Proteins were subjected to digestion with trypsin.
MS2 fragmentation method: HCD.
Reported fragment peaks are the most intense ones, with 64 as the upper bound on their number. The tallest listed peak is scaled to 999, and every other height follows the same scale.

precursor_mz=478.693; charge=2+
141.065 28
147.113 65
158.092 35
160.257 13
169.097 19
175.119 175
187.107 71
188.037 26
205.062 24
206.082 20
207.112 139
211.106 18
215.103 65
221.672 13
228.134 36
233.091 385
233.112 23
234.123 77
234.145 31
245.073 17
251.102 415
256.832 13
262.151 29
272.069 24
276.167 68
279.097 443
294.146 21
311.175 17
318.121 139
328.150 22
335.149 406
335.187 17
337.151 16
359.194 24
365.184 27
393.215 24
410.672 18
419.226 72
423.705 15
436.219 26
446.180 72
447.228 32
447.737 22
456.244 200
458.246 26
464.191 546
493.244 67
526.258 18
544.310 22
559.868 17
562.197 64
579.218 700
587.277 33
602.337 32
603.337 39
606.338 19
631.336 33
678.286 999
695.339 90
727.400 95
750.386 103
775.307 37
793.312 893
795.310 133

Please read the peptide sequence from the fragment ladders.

The precursor at m/z 478.693 with charge 2+ has a neutral mass of 955.371 Da.

y series, C-terminal residue first, counted from water plus a proton (19.018):
y1 175.119: +156.101 = R
y2 335.149: +160.030 = C(+57.02)
y3 464.191: +129.042 = E
y4 579.218: +115.027 = D
y5 678.286: +99.068 = V
y6 793.312: +115.026 = D
How far from the last y ion to MH+? 163.07 = Y

The spectrum matches YDVDEC(+57.02)R, whose calculated mass is 955.371 Da.

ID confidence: 0.99
Identified fragments: 158.092 = y1-NH3, 175.119 = y1, 187.107 = internal DV-CO, 215.103 = internal DV, 251.102 = a2, 279.097 = b2, 318.121 = y2-NH3, 335.149 = y2, 446.180 = y3-H2O, 464.191 = y3, 562.197 = y4-NH3, 579.218 = y4, 678.286 = y5, 775.307 = y6-H2O, 793.312 = y6